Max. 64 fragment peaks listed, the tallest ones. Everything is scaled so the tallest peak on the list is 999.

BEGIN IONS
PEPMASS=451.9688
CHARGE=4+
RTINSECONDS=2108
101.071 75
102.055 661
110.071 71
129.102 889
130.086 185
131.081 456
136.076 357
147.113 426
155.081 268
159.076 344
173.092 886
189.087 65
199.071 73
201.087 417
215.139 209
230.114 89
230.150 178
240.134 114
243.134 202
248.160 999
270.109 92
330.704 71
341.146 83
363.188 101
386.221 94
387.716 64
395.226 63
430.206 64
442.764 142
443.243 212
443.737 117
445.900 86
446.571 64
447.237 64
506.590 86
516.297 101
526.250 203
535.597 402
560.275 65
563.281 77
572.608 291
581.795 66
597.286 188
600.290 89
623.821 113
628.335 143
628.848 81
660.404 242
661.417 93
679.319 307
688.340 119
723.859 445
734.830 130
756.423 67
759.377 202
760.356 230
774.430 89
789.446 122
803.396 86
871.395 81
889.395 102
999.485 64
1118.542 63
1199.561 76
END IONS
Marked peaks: 102.06 (imm E) | 129.10 (y1-H2O) | 130.09 (y1-NH3) | 131.08 (int SA-CO) | 136.08 (imm Y) | 147.11 (y1) | 159.08 (int SA) | 173.09 (a2) | 201.09 (b2) | 230.11 (int SAA) | 230.15 (y2-H2O) | 248.16 (y2) | 270.11 (b3-H2O) | 341.15 (b4-H2O) | 363.19 (y3) | 506.59 (y13 3+) | 526.25 (y4) | 535.60 (y14 3+) | 597.29 (y5) | 623.82 (y10 2+) | 688.34 (y11 2+) | 723.86 (y12 2+) | 759.38 (y13 2+) | 760.36 (y6) | 889.40 (y7) | 999.49 (y8-H2O) | 1118.54 (y9)
Possible sequences:
1) AESAAEKTKEYAYDTK - 99%
PTMs: none | Molecular formula: C78H121N19O30 | Theoretical neutral mass: 1803.8527 Da | Precursor mass error: -3.6 ppm | Matched intensity: 66% | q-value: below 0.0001 | Precursor neutral mass: 1803.846 Da | Stretches of unproven order: A1-E2, T8-K9

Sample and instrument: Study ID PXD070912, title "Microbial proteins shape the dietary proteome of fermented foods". Experimental condition: material: tempeh; extract: SDS lysate, S-Trap tryptic peptides. Peptides were produced with trypsin as the protease. Precursors were fragmented using HCD; instrument: Orbitrap Exploris 480.